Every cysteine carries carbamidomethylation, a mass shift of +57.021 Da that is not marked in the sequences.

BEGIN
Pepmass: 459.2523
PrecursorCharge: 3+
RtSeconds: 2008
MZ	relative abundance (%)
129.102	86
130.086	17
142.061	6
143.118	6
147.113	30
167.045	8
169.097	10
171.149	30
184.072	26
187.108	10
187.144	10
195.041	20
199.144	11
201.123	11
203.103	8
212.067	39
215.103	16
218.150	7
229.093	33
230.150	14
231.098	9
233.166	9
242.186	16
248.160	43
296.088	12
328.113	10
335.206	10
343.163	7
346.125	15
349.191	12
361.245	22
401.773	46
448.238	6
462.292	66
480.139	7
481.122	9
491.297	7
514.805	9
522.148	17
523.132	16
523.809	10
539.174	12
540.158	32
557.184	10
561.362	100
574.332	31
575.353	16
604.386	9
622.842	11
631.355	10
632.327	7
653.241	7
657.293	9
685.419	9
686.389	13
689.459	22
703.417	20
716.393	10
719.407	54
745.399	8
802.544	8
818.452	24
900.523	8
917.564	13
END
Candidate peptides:
1. NNTEDLKVTITK - 99%
Modified residues: none | Intensity explained: 57% | Bond coverage: 11 of 11 | Protein match: tRNA wybutosine-synthesizing protein 4 (LCMT2, O60294) | Position in protein: 457-468 | Species: Homo sapiens
Interpreted peaks: y5+ at 561.36, y1-H2O+ at 129.10, y4+ at 462.29, y7++ at 401.77, y2+ at 248.16, b2-NH3+ at 212.07, b2+ at 229.09, y10++ at 574.33, y1+ at 147.11, y3+ at 361.25, y6+ at 689.46, y1-NH3+ at 130.09, int LK at 242.19, int TED at 346.13, y2-H2O+ at 230.15, y8+ at 917.56, int VT at 201.12, y11-NH3++ at 622.84, y11++ at 631.36, b5-NH3+ at 557.18, int TED-H2O at 328.11, y9++ at 523.81, int TE at 231.10, y9-H2O++ at 514.81, y7+ at 802.54, int TE-CO at 203.10

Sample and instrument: The biological material was derived from Homo sapiens. MS2 fragmentation method: HCD.